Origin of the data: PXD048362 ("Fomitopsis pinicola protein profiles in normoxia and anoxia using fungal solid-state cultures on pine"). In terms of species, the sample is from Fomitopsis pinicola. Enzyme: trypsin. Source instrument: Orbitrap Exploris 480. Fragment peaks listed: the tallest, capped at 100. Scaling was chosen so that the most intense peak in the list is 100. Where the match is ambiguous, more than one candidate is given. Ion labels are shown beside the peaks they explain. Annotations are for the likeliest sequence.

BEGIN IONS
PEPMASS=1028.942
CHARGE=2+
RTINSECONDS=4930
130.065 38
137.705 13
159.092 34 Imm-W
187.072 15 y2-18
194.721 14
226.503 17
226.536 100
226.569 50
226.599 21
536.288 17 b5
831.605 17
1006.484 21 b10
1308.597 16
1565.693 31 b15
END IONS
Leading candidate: DLGLHLGQGDADDEEWTEG, possible, 60% / something unlisted, possible, 40%
Observed mass: 2055.869 Da